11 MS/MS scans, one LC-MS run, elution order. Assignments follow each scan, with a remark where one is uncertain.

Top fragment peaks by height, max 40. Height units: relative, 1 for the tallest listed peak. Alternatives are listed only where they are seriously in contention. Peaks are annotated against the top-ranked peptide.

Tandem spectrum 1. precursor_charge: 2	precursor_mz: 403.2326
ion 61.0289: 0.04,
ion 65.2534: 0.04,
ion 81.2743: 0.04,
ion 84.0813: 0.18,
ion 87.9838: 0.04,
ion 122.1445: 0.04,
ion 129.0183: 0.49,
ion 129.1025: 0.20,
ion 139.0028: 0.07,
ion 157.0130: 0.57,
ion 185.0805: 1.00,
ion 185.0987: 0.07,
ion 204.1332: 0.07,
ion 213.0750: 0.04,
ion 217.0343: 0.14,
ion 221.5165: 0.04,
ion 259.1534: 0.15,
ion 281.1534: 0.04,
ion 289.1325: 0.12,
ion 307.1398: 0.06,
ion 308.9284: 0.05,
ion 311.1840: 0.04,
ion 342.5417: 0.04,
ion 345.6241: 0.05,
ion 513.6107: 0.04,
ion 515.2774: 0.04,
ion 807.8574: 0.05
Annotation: -
Top candidate: no confident match

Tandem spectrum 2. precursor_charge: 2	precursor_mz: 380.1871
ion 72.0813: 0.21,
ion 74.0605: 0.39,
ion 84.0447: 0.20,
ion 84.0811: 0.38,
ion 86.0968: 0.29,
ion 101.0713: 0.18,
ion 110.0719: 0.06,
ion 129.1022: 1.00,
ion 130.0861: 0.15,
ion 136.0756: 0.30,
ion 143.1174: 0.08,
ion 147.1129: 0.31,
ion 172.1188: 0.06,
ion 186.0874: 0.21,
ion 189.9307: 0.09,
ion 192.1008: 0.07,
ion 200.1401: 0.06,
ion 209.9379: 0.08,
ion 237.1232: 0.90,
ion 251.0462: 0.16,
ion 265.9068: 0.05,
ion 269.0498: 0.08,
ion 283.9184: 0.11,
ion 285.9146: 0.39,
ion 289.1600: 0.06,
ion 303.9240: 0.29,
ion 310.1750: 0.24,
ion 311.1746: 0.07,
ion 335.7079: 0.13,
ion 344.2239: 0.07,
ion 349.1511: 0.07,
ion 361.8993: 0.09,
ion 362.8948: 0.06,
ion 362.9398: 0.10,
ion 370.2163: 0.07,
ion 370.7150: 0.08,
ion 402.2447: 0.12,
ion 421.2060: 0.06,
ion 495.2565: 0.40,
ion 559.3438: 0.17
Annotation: -
Top candidate: no confident match

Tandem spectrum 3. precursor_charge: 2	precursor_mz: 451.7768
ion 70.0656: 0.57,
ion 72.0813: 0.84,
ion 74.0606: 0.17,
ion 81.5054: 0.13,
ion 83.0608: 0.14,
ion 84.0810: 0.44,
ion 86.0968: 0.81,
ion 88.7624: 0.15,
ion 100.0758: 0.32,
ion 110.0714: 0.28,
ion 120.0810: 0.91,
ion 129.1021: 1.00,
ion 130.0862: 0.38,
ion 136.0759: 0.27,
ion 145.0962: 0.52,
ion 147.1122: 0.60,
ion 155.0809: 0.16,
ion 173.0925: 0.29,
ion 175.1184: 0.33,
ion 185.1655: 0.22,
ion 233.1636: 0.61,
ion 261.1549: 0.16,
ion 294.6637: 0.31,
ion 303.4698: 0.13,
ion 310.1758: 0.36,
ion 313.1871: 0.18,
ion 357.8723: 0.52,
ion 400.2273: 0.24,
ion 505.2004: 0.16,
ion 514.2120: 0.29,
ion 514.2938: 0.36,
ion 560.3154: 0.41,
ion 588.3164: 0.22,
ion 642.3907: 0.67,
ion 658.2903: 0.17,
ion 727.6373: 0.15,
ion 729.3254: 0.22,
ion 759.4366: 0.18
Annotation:
m/z 129.10: y1-H2O
m/z 120.08: imm. F
m/z 72.08: imm. V
m/z 86.10: imm. L/I
m/z 642.39: y6
m/z 233.16: a2
m/z 147.11: y1
m/z 70.07: imm. P
m/z 84.08: imm. K-NH3
m/z 560.32: b5
m/z 130.09: y1-NH3
m/z 514.29: y5
m/z 313.19: y6-NH3++
m/z 261.15: b2
Top candidate: FLKGNPVK (prob. 75%)

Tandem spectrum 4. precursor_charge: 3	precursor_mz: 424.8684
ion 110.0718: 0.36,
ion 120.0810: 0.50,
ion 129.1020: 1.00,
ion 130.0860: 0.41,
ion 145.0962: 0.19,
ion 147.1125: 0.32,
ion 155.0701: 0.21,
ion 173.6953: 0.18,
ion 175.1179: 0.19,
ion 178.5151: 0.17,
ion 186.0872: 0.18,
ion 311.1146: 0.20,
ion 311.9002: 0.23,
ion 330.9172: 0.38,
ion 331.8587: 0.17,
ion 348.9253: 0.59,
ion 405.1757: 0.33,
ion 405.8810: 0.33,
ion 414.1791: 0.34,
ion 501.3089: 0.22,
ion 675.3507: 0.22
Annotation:
m/z 129.10: y1-H2O
m/z 120.08: imm. F
m/z 130.09: y1-NH3
m/z 147.11: y1
Top candidate: KDAEDWFFSK (prob. 60%)

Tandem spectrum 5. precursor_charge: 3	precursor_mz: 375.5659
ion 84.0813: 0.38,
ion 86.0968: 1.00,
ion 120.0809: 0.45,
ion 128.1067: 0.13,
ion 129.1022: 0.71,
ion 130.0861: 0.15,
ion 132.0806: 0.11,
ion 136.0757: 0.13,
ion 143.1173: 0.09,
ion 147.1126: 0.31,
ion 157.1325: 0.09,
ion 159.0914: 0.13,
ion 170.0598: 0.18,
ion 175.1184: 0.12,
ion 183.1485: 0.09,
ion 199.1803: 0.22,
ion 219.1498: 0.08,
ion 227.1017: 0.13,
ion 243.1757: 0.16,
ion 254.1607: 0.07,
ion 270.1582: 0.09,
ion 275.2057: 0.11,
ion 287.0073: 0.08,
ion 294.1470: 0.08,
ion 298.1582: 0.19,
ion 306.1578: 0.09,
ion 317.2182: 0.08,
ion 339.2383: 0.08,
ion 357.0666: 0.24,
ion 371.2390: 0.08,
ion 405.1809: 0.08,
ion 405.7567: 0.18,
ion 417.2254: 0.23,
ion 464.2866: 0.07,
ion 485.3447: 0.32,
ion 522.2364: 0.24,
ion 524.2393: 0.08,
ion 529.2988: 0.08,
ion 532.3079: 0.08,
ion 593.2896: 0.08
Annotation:
m/z 86.10: imm. L/I
m/z 129.10: y1-H2O
m/z 84.08: imm. K-NH3
m/z 485.34: y4
m/z 147.11: y1
m/z 298.16: b2-NH3
m/z 405.76: y7++
m/z 243.18: y4++
m/z 130.09: y1-NH3
m/z 159.09: imm. W
m/z 275.21: y2
m/z 339.24: int PIK
Top candidate: WKPEVPIKK (prob. 85%)
PTMs: none; Chemical formula: C55H89N13O12; Theoretical neutral mass: 1123.6754 Da; Precursor mass error: +0.4 ppm; Cleavages seen: 4 of 8; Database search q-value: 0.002; Taxon: Bacillus atrophaeus

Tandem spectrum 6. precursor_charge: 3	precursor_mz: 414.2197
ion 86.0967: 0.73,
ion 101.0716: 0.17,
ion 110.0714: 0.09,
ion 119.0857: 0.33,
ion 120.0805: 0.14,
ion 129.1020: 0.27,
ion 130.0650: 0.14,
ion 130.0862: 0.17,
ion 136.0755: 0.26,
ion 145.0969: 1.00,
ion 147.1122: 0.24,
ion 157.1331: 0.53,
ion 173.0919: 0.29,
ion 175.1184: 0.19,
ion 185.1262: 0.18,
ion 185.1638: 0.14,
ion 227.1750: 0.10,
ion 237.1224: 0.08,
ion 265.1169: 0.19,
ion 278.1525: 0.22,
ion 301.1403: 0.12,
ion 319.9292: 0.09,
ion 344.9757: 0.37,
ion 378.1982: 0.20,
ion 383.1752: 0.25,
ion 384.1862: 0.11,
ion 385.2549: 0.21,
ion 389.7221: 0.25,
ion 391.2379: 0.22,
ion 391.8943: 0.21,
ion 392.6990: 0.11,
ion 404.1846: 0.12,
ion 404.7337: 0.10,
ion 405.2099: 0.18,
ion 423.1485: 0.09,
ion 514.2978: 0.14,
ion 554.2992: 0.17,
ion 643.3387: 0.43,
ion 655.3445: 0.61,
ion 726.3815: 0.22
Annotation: -
Top candidate: not identified

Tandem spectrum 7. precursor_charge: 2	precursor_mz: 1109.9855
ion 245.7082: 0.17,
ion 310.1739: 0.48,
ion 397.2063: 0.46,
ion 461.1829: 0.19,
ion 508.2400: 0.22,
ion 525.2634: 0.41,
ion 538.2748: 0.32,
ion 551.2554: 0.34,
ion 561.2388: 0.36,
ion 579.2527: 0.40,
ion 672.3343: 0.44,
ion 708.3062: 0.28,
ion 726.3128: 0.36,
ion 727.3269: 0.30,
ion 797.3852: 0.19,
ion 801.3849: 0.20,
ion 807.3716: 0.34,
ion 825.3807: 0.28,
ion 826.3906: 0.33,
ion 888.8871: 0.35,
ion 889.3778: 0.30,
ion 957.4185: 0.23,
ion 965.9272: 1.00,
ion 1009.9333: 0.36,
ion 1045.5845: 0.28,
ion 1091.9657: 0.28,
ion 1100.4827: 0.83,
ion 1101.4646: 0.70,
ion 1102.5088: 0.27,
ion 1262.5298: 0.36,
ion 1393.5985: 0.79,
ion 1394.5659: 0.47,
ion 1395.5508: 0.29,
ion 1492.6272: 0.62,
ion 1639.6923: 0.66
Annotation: -
Top candidate: not identified
Some peaks fit a peptide that may have been co-isolated: EASPGHFVMC[Carbamidomethyl]TEAEFQSYK, 2+, precursor 1109.48. Ions: y2 310.17, y3 397.21, y4 525.26, b6 579.25, y5 672.33, y9 1102.51, y10 1262.53

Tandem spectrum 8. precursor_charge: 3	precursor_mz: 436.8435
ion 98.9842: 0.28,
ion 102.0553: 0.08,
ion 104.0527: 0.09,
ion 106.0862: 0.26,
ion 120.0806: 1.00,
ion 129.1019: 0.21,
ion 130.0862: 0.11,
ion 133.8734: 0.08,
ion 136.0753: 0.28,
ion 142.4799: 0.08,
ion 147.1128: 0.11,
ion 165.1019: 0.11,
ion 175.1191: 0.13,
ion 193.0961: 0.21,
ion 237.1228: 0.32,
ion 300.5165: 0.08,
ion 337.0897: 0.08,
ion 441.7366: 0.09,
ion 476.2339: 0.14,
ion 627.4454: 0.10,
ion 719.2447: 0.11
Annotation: -
Top candidate: no reliable match

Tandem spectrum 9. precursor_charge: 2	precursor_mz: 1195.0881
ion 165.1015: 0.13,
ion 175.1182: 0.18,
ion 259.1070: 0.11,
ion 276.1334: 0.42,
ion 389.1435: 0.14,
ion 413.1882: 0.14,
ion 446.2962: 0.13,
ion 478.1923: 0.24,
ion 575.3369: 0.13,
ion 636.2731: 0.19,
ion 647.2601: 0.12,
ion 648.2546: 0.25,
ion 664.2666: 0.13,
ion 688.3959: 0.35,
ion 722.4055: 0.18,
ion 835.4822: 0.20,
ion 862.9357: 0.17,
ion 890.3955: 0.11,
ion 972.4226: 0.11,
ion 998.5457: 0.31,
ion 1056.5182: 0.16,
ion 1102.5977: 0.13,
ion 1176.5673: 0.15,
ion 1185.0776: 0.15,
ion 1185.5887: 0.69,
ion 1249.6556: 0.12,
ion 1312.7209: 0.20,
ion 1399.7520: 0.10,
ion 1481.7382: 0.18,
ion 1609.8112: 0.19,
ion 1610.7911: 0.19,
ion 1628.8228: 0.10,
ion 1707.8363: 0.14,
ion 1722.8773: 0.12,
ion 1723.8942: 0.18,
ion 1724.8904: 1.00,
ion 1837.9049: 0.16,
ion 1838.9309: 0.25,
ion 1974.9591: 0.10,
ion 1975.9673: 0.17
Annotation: -
Top candidate: none found
Some peaks fit a peptide that may have been co-isolated: FQSDWPNNSSQVYLFESLVK, 2+, precursor 1194.59. Ions: b2 276.13, y4 446.30, b4 478.19, y5 575.34, y6 722.41, y11 1312.72, y12 1399.75, y15 1724.89

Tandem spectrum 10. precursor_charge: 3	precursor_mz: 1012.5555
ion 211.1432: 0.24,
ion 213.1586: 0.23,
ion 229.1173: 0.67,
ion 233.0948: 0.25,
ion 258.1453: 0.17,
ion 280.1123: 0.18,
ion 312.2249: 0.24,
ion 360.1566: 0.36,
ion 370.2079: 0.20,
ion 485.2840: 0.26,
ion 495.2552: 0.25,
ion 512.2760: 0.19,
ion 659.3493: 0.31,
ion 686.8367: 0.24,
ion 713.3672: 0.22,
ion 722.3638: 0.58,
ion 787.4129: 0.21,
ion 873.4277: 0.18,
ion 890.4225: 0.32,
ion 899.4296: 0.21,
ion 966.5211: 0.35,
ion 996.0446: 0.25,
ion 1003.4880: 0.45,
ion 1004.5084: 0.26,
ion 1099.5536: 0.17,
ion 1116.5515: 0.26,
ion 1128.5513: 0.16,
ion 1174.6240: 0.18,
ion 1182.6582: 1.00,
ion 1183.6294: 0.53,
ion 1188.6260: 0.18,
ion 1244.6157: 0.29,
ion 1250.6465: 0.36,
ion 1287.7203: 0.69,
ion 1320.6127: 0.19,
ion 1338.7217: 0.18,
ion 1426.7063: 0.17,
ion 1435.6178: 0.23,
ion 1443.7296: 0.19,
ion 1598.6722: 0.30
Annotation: -
Top candidate: no peptide assigned

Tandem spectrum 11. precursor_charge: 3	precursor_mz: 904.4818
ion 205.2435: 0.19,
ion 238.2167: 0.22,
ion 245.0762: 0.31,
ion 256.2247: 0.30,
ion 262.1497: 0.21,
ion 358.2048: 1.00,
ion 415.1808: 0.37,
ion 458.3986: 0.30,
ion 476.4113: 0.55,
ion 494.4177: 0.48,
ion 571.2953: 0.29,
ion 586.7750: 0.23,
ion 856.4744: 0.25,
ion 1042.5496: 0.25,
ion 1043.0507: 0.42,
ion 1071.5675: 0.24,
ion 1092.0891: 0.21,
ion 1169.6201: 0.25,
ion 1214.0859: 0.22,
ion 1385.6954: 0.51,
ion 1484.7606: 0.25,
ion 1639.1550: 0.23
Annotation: -
Top candidate: no reliable match
Some peaks fit a peptide that may have been co-isolated: GIDELVEMILLVSEVEELKANPNR, 3+, precursor 904.15. Ions: b4 415.18, y5 571.30, y10 1169.62, y12 1385.70, y13 1484.76

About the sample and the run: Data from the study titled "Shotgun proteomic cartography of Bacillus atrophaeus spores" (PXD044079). Organism: Bacillus atrophaeus ATCC 9372. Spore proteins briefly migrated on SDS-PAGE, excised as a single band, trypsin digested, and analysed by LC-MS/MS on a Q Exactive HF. Sample details: strain: ATCC 9372; material: spores; extract: SDS-PAGE single band, trypsin digest. Digestion: trypsin. Measured on Q Exactive HF.